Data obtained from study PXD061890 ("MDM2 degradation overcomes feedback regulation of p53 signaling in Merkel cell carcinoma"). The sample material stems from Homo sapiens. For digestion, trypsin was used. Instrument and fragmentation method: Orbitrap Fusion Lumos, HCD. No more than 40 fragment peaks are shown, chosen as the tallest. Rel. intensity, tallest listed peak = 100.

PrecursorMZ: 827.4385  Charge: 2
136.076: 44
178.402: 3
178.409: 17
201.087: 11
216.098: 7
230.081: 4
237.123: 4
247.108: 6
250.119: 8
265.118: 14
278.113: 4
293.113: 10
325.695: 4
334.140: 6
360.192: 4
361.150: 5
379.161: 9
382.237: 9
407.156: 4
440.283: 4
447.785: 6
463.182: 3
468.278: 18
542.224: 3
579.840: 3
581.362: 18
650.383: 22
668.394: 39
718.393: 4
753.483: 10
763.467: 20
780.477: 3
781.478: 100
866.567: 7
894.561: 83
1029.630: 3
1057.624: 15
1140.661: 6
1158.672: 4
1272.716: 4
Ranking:
1) [+304.2071]-YISLIYTNYEA [secure, 99%]
Modifications: a TMTpro tag on the N-terminus; Molecular formula: C72[13C]7H117N13[15N]2O23; Intensity explained: 88%; Bonds covered: 8 of 10; From protein: Glutathione S-transferase P (GSTP1, P09211); Residues: 104-114; Protein's organism: Homo sapiens; Precursor neutral mass: 1652.862 Da; Peptide ends: one end was not made by the enzyme; Order not fixed by the main ion series: Y9-A11
Assignments:
468.278	b1
581.362	b2
668.394	b3
781.478	b4
894.561	b5
1057.624	b6
1158.672	b7
1272.716	b8
201.087	y2-H2O
650.383	b3-H2O
763.467	b4-H2O
1140.661	b7-H2O
440.283	a1
753.483	a4
866.567	a5
1029.630	a6
216.098	internal TN
237.123	internal YT-CO
247.108	internal YT-H2O
250.119	internal NY-CO
265.118	internal YT
278.113	internal NY
293.113	internal YE
361.150	internal YTN-H2O
379.161	internal YTN
407.156	internal NYE
542.224	internal YTNY
136.076	immonium Y